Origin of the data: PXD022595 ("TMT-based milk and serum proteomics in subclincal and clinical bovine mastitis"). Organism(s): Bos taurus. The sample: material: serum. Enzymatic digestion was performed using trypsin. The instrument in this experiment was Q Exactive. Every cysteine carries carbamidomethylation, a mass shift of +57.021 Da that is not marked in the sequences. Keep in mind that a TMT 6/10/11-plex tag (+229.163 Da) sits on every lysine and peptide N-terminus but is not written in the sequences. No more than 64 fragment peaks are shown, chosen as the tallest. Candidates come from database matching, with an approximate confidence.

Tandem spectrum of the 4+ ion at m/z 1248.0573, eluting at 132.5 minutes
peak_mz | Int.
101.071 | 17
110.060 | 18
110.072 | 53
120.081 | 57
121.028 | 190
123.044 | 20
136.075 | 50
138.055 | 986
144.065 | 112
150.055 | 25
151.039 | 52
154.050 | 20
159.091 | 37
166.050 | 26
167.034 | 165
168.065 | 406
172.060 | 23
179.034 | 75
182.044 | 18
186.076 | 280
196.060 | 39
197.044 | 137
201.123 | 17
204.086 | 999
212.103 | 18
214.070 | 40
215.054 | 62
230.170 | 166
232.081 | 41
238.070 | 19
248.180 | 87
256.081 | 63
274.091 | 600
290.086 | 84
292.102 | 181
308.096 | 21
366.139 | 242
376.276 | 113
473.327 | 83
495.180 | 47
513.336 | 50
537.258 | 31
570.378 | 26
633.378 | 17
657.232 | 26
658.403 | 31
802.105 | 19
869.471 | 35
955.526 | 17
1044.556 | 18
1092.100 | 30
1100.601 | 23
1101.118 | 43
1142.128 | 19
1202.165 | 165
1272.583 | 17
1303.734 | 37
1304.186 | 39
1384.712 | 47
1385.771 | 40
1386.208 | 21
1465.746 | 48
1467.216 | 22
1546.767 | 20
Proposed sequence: GLGFN(+2788.98)LTELAEAEIHK
Estimated probability: 90%
Lower-ranked matches: -
PTMs: an N-glycan of composition HexNAc6Hex6NeuAc1NeuGc1 on N5
Monoisotopic mass: 4988.2094 Da
Share of listed intensity explained: 73%
Backbone bonds with an ion: 3 of 15
From protein: Alpha-1-antiproteinase (SERPINA1, P34955)
Residues: 101-116
Taxon: Bos taurus
Stretches of unproven order: G1-A10, E11-I14
Fragment annotation: 110.072: immonium H; 120.081: immonium F; 138.055: ox HexNAc fragment; 144.065: ox HexNAc fragment; 168.065: ox HexNAc-2H2O; 186.076: ox HexNAc-H2O; 204.086: ox HexNAc; 230.170: tag ion; 274.091: ox NeuAc-H2O; 290.086: ox NeuGc-H2O; 292.102: ox NeuAc; 308.096: ox NeuGc; 366.139: ox HexHexNAc; 376.276: y1+; 513.336: y2+; 657.232: ox HexHexNAcNeuAc; 869.471: Y2+++; 955.526: y6+; 1044.556: b8-NH3+; 1100.601: Y0++; 1202.165: Y1++; 1384.712: Y3++; 1465.746: Y4++; 1546.767: Y5++